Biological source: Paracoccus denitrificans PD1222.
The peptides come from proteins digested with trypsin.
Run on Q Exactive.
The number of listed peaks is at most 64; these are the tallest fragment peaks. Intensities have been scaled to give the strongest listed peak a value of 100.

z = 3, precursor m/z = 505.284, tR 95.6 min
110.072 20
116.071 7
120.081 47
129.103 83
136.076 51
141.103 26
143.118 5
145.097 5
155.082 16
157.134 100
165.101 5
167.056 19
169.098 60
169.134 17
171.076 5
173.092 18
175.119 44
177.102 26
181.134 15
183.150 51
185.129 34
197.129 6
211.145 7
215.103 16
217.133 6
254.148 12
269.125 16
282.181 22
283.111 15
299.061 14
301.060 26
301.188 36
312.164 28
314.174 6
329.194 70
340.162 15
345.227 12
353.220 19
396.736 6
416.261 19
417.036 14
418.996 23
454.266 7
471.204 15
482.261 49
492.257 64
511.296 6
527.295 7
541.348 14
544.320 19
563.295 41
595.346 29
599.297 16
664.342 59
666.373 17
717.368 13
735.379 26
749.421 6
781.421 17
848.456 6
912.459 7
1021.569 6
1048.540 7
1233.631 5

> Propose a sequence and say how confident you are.
ALPALAEIATAYPGR
Conf.: secure

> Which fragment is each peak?
y(1) (175.119) | y(3) (329.194) | y(3)++ (165.101) | y(4) (492.257) | y(5) (563.295) | y(6) (664.342) | y(7) (735.379) | y(8) (848.456) | y(10) (1048.540) | b(2) (185.129) | b(3) (282.181) | b(4) (353.220) | y(3)-NH3 (312.164) | y(7)-H2O (717.368) | a(2) (157.134) | int PA-CO (141.103) | int AT-CO (145.097) | int PG (155.082) | int PA (169.098) | int AT (173.092) | int LP-CO (183.150) | int LP (211.145) | int LAE (314.174) | int PALAE (482.261) | int PALAEI (595.346) | Y immonium (136.076)

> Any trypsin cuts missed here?
No, none.

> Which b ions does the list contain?
b2, b3 and b4.

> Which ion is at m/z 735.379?
The peak at m/z 735.379 comes from y(7), that is, the last 7 residues (ATAYPGR), charge 1+.